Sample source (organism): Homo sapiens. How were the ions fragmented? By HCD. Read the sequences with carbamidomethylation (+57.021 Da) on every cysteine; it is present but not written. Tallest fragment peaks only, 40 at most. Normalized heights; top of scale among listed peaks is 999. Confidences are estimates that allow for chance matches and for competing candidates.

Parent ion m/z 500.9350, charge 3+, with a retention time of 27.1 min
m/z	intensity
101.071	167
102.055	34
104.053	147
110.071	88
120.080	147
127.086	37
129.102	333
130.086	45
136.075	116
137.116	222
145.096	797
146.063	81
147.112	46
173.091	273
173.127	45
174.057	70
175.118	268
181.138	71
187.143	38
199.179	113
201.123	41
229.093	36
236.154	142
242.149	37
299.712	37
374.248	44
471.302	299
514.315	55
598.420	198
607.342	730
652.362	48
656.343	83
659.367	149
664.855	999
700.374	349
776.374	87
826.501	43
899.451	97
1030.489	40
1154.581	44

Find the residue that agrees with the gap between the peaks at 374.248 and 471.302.
Measured gap 97.054 versus residue mass 97.053: a match to proline (P).

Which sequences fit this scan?
TADGERLVGMPAKR (0.99)

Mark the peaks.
[(664.855, "y12++"), (145.096, "a2"), (607.342, "y11++"), (700.374, "y13++"), (471.302, "y4"), (173.091, "b2"), (175.118, "y1"), (659.367, "y6"), (104.053, "immonium M"), (236.154, "y4++"), (899.451, "b9"), (656.343, "y12-NH3++"), (514.315, "y9++"), (374.248, "y3"), (1030.489, "b10"), (102.055, "immonium E")]

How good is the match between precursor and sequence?
The deviation from the calculated m/z of 500.9366 is -3.1 ppm.